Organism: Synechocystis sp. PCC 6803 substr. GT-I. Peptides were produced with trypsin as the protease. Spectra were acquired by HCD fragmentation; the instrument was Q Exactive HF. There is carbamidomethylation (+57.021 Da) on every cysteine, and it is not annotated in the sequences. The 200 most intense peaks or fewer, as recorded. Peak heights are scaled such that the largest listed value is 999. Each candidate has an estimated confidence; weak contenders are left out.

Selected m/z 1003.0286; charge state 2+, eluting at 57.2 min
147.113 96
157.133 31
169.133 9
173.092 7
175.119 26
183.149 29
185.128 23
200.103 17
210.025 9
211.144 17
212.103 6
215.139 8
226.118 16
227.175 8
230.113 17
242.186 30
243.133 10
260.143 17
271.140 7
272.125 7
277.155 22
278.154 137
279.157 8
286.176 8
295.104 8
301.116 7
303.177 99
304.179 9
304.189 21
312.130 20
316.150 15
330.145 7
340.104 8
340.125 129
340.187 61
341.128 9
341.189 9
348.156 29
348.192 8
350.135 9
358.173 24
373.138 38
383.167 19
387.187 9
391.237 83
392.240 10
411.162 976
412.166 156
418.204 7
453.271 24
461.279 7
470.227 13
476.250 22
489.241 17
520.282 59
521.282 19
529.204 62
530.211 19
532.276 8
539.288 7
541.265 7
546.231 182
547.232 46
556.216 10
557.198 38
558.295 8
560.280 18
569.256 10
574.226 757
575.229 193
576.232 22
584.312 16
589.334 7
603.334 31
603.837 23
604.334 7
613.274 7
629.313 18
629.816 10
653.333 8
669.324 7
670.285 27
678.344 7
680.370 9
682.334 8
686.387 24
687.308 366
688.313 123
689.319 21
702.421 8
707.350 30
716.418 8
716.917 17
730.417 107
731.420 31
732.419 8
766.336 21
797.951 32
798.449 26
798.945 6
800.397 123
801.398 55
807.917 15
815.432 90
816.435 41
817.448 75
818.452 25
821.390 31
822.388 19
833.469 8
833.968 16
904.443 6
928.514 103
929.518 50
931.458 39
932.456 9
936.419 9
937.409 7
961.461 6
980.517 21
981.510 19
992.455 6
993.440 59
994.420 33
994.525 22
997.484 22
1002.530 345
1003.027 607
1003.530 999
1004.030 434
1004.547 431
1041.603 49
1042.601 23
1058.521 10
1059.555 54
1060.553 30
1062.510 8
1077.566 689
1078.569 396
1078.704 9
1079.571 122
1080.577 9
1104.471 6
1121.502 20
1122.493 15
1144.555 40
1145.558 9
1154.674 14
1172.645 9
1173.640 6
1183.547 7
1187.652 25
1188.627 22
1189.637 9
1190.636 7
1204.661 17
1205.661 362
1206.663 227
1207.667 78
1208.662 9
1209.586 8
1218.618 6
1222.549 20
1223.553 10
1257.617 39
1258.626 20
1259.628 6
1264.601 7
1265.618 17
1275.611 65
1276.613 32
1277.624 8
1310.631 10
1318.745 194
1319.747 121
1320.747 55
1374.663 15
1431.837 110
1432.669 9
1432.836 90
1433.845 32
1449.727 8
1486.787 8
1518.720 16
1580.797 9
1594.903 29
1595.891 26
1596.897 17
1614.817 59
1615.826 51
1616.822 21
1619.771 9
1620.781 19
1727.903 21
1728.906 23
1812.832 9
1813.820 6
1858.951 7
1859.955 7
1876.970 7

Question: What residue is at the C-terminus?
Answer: K = lysine.

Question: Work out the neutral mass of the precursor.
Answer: The expression (m/z − 1.00728) × 2 evaluates to 2004.043 Da.

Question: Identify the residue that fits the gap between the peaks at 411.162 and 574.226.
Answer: The peaks are 163.064 apart, matching tyrosine (Y) with residue mass 163.063.

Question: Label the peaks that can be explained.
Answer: 147.113 (y1 +K), 278.154 (y2 +M), 391.237 (y3 +L), 520.282 (y4 +E), 730.417 (y6 +PI), 817.448 (y7 +S), 980.517 (y8 +Y), 1077.566 (y9 +P), 539.288 (y9++), 1205.661 (y10 +K), 603.334 (y10++), 1318.745 (y11 +I), 1431.837 (y12 +L), 716.418 (y12++), 1594.903 (y13 +Y), 797.951 (y13++), 833.469 (y14++ +A), 340.125 (b4), 411.162 (b5 +A), 574.226 (b6 +Y), 687.308 (b7 +L), 800.397 (b8 +I), 1614.817 (b15), 807.917 (b15++), 1727.903 (b16 +L), 1858.951 (b17 +M), 260.143 (y2-H2O), 1059.555 (y9-H2O), 1187.652 (y10-H2O), 556.216 (b6-H2O), 557.198 (b6-NH3), 670.285 (b7-NH3), 1257.617 (b12-H2O), 629.313 (b12-H2O++), 312.130 (a4), 383.167 (a5), 546.231 (a6), 1003.027 (p++), 183.149 (int. PI-CO), 211.144 (int. PI), 215.139 (int. IE-CO), 227.175 (int. LI), 242.186 (int. IK), 243.133 (int. IE), 277.155 (int. YL), 330.145 (int. PYS-H2O), 340.187 (int. PIE), 348.156 (int. PYS), 348.192 (int. AYL), 453.271 (int. PIEL), 461.279 (int. AYLI), 476.250 (int. KPYS), 558.295 (int. PYSPI), 584.312 (int. PIELM), 279.157 (y2 13C), 341.128 (b4 13C), 341.189 (int. PIE 13C), 392.240 (y3 13C), 412.166 (b5 13C), 521.282 (y4 13C), 547.232 (a6 13C), 575.229 (b6 13C), 576.232 (b6 13C2), 603.837 (y10++ 13C), 604.334 (y10++ 13C2), 629.816 (b12-H2O++ 13C), 688.313 (b7 13C), 689.319 (b7 13C2), 731.420 (y6 13C), 732.419 (y6 13C2), 798.449 (y13++ 13C), 798.945 (y13++ 13C2), 801.398 (b8 13C), 818.452 (y7 13C), 1003.530 (p++ 13C), 1004.030 (p++ 13C2), 1060.553 (y9-H2O 13C), 1078.569 (y9 13C), 1079.571 (y9 13C2), 1080.577 (y9 13C3), 1206.663 (y10 13C), 1207.667 (y10 13C2), 1208.662 (y10 13C3), 1258.626 (b12-H2O 13C), 1259.628 (b12-H2O 13C2), 1319.747 (y11 13C), 1320.747 (y11 13C2), 1432.836 (y12 13C), 1433.845 (y12 13C2), 1615.826 (b15 13C), 1616.822 (b15 13C2), 1728.906 (b16 13C), 1859.955 (b17 13C)

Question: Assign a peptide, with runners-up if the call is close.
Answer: [-17.0265]-QGGNAYLIKPYSPIELMK
Confidence: 99%

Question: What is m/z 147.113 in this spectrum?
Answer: For m/z 147.113, the assignment is y1: the last residue (K), charge 1+.